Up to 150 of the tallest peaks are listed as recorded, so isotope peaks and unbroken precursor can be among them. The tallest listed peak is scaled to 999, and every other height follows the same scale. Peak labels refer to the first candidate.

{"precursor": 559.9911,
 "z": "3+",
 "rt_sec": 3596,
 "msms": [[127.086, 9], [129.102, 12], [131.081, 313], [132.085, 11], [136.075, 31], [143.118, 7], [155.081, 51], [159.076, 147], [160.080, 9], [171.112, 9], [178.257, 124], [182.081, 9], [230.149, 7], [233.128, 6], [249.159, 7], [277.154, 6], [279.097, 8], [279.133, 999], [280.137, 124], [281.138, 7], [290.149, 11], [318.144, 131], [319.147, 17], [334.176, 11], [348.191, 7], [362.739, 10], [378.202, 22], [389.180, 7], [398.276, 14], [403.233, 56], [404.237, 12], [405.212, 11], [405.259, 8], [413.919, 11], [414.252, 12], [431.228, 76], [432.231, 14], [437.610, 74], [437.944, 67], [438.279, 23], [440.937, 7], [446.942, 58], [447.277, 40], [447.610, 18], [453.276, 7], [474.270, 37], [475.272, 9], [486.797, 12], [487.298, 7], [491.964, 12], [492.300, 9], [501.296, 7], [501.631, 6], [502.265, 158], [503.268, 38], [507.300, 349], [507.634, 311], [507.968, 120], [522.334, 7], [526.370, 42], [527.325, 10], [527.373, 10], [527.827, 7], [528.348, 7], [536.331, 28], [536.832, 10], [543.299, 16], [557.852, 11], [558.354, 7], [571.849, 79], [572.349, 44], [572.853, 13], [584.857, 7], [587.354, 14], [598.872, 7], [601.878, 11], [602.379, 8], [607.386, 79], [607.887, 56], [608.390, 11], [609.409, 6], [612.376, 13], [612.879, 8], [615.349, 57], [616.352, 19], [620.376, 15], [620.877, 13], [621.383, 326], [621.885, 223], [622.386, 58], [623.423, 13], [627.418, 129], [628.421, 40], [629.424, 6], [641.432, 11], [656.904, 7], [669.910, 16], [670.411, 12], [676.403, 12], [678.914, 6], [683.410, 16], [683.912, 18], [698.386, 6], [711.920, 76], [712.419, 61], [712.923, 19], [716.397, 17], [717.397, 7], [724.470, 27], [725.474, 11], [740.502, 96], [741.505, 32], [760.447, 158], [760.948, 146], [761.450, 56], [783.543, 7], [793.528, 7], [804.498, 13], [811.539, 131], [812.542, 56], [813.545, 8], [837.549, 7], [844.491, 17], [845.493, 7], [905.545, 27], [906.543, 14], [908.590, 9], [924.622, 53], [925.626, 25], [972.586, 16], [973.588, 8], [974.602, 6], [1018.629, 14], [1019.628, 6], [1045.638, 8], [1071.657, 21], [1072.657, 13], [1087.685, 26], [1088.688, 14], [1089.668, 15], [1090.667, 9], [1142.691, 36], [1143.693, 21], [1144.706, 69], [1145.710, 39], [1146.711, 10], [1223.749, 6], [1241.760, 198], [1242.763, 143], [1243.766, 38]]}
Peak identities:
- 182.081: y1 +Y
- 279.133: y2 +P
- 378.202: y3 +V
- 676.403: y6 +KVA
- 804.498: y7 +K
- 905.545: y8 +T
- 453.276: y8++
- 1018.629: y9 +I
- 1089.668: y10 +A
- 601.878: y11++ +L
- 683.410: y12++ +Y
- 711.920: y13++ +G
- 760.447: y14++ +P
- 507.300: y14+++
- 159.076: b2 +SA
- 431.228: y4-H2O
- 1071.657: y10-H2O
- 536.331: y10-H2O++
- 131.081: a2
- 127.086: internal-PG-CO
- 143.118: internal-VA-CO
- 155.081: internal-PG
- 171.112: internal-VA
- 230.149: internal-TK
- 249.159: internal-YL-CO
- 277.154: internal-YL
- 318.144: internal-PGY
- 334.176: internal-GYL
- 348.191: internal-YLA
- 389.180: internal-APGY
- 398.276: internal-KVAV
- 405.212: internal-GYLA
- 502.265: internal-PGYLA
- 615.349: internal-PGYLAI
- 136.075: imm Y
- 132.085: a2 iso1
- 160.080: b2 iso1
- 280.137: y2 iso1
- 281.138: y2 iso2
- 319.147: internal-PGY iso1
- 432.231: y4-H2O iso1
- 503.268: internal-PGYLA iso1
- 507.634: y14+++ iso1
- 507.968: y14+++ iso2
- 536.832: y10-H2O++ iso1
- 602.379: y11++ iso1
- 616.352: internal-PGYLAI iso1
- 683.912: y12++ iso1
- 712.419: y13++ iso1
- 712.923: y13++ iso2
- 760.948: y14++ iso1
- 761.450: y14++ iso2
- 906.543: y8 iso1
- 1019.628: y9 iso1
- 1072.657: y10-H2O iso1
- 1090.667: y10 iso1
Ranked matches:
1) SAPGYLAITKKVAVPY: 99%
Mods: none
Chemical formula: C80H128N18O21
Theoretical neutral mass: 1676.9501 Da
From protein: Carboxypeptidase E (CPE, P16870)
Protein positions: 424-439
Taxon: Homo sapiens
Neutral mass: 1676.951 Da

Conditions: Biological source: Homo sapiens. The sample: material: brain tumor tissue; clinical group: medulloblastoma; extract: HLA class II immunoprecipitation (Tü39 and L243). A protease was not used on the sample before the peptides were measured. Acquired on Orbitrap Fusion Lumos with HCD.